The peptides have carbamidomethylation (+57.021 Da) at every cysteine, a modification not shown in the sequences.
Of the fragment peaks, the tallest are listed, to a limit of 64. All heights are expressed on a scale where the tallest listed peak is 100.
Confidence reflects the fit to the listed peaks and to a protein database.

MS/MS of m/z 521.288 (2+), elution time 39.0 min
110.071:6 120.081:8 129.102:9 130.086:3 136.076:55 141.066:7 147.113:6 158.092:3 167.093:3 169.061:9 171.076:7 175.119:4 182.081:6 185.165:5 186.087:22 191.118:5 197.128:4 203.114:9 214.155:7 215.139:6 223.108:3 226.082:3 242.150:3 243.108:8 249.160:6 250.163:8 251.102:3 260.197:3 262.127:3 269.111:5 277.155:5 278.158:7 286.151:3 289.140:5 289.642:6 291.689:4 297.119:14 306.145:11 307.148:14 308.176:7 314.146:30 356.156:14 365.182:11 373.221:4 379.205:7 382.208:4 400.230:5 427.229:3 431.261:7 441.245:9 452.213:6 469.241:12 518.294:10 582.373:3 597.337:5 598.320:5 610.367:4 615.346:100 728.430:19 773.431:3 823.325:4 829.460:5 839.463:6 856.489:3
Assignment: ANQLPSGNLK
Chance of being right: 0.99
Mods: none; Elemental formula: C44H76N14O15; Order not fixed by the main ion series: A1-N2, G7-N8
Fragment ions: y1-H2O at 129.102 | y1-NH3 at 130.086 | y1 at 147.113 | a2 at 158.092 | b2-NH3 at 169.061 | b2 at 186.087 | QL-CO internal at 214.155 | QL internal at 242.150 | NQ internal at 243.108 | y2 at 260.197 | a3 at 286.151 | b3-NH3 at 297.119 | y6²⁺ at 308.176 | b3 at 314.146 | PSGN internal at 356.156 | b4 at 427.229 | y4 at 431.261 | PSGNL internal at 469.241 | y5 at 518.294 | y6-H2O at 597.337 | y6-NH3 at 598.320 | y6 at 615.346 | y7 at 728.430 | y8-NH3 at 839.463 | y8 at 856.489

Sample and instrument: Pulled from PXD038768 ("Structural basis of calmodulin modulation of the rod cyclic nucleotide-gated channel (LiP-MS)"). Organism(s): Bos taurus. Sample conditions: material: rod outer segment membranes. Proteins were digested with trypsin. Mass spectrometer Orbitrap Exploris 480, fragmentation HCD.